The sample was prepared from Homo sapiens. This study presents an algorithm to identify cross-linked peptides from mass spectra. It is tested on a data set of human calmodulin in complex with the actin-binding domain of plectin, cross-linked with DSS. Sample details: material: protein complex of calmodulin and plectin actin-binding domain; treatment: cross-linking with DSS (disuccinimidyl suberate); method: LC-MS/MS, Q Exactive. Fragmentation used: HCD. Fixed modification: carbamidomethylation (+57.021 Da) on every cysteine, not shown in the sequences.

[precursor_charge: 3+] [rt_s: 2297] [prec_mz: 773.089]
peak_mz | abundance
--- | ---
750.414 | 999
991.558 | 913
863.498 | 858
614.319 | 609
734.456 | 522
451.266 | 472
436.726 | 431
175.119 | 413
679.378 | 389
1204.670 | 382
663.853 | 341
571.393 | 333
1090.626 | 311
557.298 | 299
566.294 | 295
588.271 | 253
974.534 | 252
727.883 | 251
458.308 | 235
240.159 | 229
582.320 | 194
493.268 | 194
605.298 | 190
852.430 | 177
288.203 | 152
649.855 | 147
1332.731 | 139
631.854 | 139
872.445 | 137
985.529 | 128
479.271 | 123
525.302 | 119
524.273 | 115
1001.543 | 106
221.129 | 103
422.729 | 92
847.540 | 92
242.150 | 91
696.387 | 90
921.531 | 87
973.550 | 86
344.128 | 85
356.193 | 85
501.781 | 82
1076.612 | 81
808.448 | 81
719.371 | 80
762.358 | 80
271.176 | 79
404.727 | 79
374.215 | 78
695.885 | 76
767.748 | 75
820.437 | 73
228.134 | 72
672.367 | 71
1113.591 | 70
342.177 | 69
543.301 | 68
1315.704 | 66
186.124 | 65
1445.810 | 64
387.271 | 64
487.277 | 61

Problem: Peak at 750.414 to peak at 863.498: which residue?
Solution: gap=113.084; residue=leucine or isoleucine (L/I); residue mass=113.084

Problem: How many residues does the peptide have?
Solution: Length: 18 residues.

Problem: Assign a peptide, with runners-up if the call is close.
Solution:
  RM[Oxidation]RFHKLQNVQIALDYLR, 99%

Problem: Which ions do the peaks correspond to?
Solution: 175.119 -> y1; 228.134 -> int(VQ); 242.150 -> int(LQ); 271.176 -> y2-NH3; 288.203 -> y2; 342.177 -> int(QNV); 356.193 -> int(LQN); 451.266 -> y3; 487.277 -> y8-H2O^2+; 566.294 -> y4; 588.271 -> int(M[Oxidation]RFH); 679.378 -> y5; 750.414 -> y6; 863.498 -> y7; 973.550 -> y8-H2O; 974.534 -> y8-NH3; 991.558 -> y8; 1090.626 -> y9; 1204.670 -> y10; 1315.704 -> y11-NH3; 1332.731 -> y11; 1445.810 -> y12

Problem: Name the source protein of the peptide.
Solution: Plectin (PLEC, Q15149), residues 231 to 248.